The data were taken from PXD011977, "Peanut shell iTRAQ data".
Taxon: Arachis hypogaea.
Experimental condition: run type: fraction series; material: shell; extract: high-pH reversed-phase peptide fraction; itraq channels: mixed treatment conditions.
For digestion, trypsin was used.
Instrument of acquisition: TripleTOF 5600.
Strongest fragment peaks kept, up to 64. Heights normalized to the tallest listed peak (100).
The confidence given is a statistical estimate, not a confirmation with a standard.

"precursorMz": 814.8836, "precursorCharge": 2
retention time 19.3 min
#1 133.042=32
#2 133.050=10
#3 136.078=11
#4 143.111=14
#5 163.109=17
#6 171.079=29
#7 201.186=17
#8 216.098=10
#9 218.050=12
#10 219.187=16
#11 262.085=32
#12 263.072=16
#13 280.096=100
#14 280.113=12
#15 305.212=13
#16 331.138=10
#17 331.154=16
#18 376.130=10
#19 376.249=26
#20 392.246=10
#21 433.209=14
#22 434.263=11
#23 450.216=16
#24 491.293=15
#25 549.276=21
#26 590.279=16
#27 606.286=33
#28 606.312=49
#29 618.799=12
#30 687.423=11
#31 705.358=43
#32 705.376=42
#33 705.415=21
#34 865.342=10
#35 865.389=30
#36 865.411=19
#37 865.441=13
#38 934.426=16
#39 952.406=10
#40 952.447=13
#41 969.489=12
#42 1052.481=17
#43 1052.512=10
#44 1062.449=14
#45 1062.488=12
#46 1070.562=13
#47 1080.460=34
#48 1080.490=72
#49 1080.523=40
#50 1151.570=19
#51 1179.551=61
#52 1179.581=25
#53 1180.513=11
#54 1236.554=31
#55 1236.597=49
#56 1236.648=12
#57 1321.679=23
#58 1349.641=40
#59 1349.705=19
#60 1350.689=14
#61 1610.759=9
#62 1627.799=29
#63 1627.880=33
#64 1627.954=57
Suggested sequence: [iTRAQ8plex]-ADDVC[Carbamidomethyl]SQVGLC[Carbamidomethyl]T - 99%
Formula: C58[13C]7H109N18[15N]O25S2
Precursor error: +2.3 ppm
Bond coverage: 9 of 11
Measured neutral mass: 1627.753 Da
Termini: one end was not made by the enzyme
Order not fixed by the main ion series: C11-T12
Peak annotations:
#1 133.042=32 = imm(C(cam))
#2 133.050=10 = none
#3 136.078=11 = none
#4 143.111=14 = none
#5 163.109=17 = none
#6 171.079=29 = none
#7 201.186=17 = none
#8 216.098=10 = none
#9 218.050=12 = none
#10 219.187=16 = none
#11 262.085=32 = y2-H2O
#12 263.072=16 = none
#13 280.096=100 = y2
#14 280.113=12 = none
#15 305.212=13 = cleaved tag
#16 331.138=10 = none
#17 331.154=16 = none
#18 376.130=10 = C[Carbamidomethyl]SQ internal
#19 376.249=26 = b1
#20 392.246=10 = none
#21 433.209=14 = none
#22 434.263=11 = none
#23 450.216=16 = none
#24 491.293=15 = none
#25 549.276=21 = y5
#26 590.279=16 = none
#27 606.286=33 = none
#28 606.312=49 = b3
#29 618.799=12 = none
#30 687.423=11 = none
#31 705.358=43 = none
#32 705.376=42 = b4
#33 705.415=21 = none
#34 865.342=10 = none
#35 865.389=30 = none
#36 865.411=19 = b5
#37 865.441=13 = none
#38 934.426=16 = b6-H2O
#39 952.406=10 = none
#40 952.447=13 = b6
#41 969.489=12 = none
#42 1052.481=17 = none
#43 1052.512=10 = none
#44 1062.449=14 = none
#45 1062.488=12 = b7-H2O
#46 1070.562=13 = none
#47 1080.460=34 = none
#48 1080.490=72 = b7
#49 1080.523=40 = none
#50 1151.570=19 = a8
#51 1179.551=61 = b8
#52 1179.581=25 = none
#53 1180.513=11 = none
#54 1236.554=31 = none
#55 1236.597=49 = b9
#56 1236.648=12 = none
#57 1321.679=23 = a10
#58 1349.641=40 = b10
#59 1349.705=19 = none
#60 1350.689=14 = none
#61 1610.759=9 = none
#62 1627.799=29 = none
#63 1627.880=33 = none
#64 1627.954=57 = none